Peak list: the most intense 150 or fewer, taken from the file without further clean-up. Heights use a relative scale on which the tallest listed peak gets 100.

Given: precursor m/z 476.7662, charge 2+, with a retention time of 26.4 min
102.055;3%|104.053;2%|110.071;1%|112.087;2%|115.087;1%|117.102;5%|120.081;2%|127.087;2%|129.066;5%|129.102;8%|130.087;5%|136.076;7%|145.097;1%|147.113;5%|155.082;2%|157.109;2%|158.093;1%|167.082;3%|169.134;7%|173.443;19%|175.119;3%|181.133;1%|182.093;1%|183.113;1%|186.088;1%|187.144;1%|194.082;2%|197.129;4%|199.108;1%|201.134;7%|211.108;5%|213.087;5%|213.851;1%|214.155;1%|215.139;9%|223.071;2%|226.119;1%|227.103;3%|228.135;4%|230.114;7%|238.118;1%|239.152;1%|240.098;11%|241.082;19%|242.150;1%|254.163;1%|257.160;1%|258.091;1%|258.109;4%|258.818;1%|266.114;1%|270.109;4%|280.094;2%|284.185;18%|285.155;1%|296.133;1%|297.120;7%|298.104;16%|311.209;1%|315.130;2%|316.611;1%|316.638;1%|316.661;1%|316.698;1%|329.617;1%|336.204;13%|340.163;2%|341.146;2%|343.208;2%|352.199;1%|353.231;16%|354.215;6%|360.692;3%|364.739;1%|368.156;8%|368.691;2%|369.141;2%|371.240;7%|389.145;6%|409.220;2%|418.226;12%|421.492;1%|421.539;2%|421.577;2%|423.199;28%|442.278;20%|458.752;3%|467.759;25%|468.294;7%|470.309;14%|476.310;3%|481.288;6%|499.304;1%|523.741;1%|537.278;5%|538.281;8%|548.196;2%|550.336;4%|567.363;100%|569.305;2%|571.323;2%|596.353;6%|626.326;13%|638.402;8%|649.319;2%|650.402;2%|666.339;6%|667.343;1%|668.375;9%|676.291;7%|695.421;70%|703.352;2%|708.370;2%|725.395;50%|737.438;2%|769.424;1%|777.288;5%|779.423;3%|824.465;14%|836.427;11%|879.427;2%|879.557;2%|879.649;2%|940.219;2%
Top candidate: QEGAPVRPV
ID confidence: firm
Next best: none in contention
Modified residues: none | Chemical formula: C41H69N13O13 | Theoretical neutral mass: 951.5138 Da | Precursor error: +4.3 ppm | Intensity explained: 51% | Bonds covered: 8 of 8 | Protein: DDB1- and CUL4-associated factor 10 (DCAF10, Q5QP82) | Protein's organism: Homo sapiens | Residues whose order the peaks leave open: none
Labelled peaks: 102.055 is immonium E; 112.087 is immonium R-NH3; 129.066 is int(GA); 197.129 is y(2)-H2O; 215.139 is y(2); 226.119 is int(GAP); 230.114 is a(2); 240.098 is b(2)-H2O; 241.082 is b(2)-NH3; 254.163 is int(RP); 258.109 is b(2); 284.185 is y(5)++; 297.120 is b(3)-H2O; 298.104 is b(3)-NH3; 315.130 is b(3); 353.231 is y(3)-H2O; 354.215 is y(3)-NH3; 360.692 is b(7)-H2O++; 368.156 is b(4)-H2O; 369.141 is b(4)-NH3; 371.240 is y(3); 409.220 is b(8)-H2O++; 418.226 is b(8)++; 467.759 is precursor-H2O++; 470.309 is y(4); 550.336 is y(5)-NH3; 567.363 is y(5); 638.402 is y(6); 695.421 is y(7); 824.465 is y(8)

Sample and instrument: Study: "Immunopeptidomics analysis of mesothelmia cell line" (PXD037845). Material from Homo sapiens was analysed. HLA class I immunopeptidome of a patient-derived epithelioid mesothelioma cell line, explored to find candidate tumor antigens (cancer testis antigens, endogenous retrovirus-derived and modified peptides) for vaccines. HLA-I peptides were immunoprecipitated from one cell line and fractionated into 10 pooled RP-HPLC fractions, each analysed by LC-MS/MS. The peptides under study were measured in the absence of a protease digestion step. Recorded on Orbitrap Fusion.